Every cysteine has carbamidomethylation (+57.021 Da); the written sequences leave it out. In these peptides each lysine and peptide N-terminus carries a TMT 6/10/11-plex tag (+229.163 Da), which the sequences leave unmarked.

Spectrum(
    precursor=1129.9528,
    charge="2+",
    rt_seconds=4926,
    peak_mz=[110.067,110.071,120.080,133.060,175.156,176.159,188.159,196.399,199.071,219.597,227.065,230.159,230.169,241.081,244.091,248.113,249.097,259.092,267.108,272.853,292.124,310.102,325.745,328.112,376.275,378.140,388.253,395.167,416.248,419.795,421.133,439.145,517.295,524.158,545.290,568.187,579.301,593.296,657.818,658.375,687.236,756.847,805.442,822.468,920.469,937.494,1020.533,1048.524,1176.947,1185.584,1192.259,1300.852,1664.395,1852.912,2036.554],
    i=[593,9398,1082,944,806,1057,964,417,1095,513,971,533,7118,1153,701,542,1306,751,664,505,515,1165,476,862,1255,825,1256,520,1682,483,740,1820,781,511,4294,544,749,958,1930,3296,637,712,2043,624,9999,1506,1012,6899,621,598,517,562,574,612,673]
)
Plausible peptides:
1. WELFDQHEES[+79.9663]EEEEN [99%]
Elemental formula: C91[13C]4H133N21[15N]O40P
Calculated monoisotopic mass: 2257.8892 Da
Mass error: +0.8 ppm
Intensity explained: 71%
Backbone bonds with an ion: 9 of 14
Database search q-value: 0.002
From protein: U2 snRNP-associated SURP motif-containing protein (U2SURP, O15042)
What each peak is: b5 920.469 | immonium H 110.071 | whole tag 230.169 | b6 1048.524 | b2 545.290 | b3 658.375 | b4 805.442 | b8^2 657.818 | b1 416.248 | internal HE-18 249.097 | a1 388.253 | internal EE-18 241.081 | immonium F 120.080 | a6 1020.533 | b7^2 593.296 | y1 133.060 | a2 517.295 | internal EE 259.092 | b10-98^2 756.847 | y2-18 244.091 | internal HE 267.108 | b7 1185.584 | internal QHE 395.167

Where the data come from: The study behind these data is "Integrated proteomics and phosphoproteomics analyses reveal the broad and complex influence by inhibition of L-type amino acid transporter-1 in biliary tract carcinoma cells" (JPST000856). Sample organism: Homo sapiens. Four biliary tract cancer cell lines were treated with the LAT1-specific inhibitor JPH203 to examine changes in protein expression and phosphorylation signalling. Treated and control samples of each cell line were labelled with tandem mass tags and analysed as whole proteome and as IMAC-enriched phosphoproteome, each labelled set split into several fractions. Recorded for this sample: strain: KKU-213; material: biliary tract cancer cells; extract: IMAC phosphopeptide enrichment. Peptides were generated by digestion with trypsin. Instrument: Q Exactive.